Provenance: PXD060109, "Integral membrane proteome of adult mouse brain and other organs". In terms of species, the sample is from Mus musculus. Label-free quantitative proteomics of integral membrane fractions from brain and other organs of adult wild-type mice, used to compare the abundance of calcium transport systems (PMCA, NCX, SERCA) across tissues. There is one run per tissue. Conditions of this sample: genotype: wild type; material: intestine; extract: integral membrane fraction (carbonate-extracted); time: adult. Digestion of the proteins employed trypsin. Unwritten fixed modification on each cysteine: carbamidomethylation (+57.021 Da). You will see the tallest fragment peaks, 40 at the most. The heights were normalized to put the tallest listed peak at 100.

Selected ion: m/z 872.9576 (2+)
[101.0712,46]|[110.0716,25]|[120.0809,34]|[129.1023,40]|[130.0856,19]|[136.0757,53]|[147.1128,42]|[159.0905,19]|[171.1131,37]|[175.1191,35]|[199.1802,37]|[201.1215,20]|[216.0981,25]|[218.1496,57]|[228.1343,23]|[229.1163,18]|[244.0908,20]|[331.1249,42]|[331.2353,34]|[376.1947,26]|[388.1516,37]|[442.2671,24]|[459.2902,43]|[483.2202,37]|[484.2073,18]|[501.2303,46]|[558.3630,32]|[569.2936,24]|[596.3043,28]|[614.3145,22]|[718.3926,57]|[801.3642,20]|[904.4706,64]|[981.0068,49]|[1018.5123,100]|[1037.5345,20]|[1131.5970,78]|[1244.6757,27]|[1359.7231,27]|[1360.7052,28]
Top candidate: LGSQDLLNWCVQIAK
Probability correct: 0.99
Other possibilities: none
Modified residues: only the fixed ones
Calculated mass: 1743.8978 Da
Precursor mass error: +1.6 ppm
Share of listed intensity explained: 71%
Bond coverage: 11 of 14
Protein match: Receptor tyrosine-protein kinase erbB-2 (Erbb2, P70424)
Order not fixed by the main ion series: L1-G2, S3-D5
Ions assigned: 101.0712 -> immonium Q | 129.1023 -> y1-H2O | 130.0856 -> y1-NH3 | 147.1128 -> y1 | 159.0905 -> immonium W | 171.1131 -> b2 | 201.1215 -> y2-NH3 | 216.0981 -> internal SQ | 218.1496 -> y2 | 228.1343 -> internal LN | 229.1163 -> internal DL | 244.0908 -> internal QD | 331.1249 -> internal SQD | 331.2353 -> y3 | 442.2671 -> y4-NH3 | 459.2902 -> y4 | 483.2202 -> b5-H2O | 484.2073 -> b5-NH3 | 501.2303 -> b5 | 558.3630 -> y5 | 596.3043 -> b6-H2O | 614.3145 -> b6 | 718.3926 -> y6 | 904.4706 -> y7 | 1018.5123 -> y8 | 1131.5970 -> y9 | 1244.6757 -> y10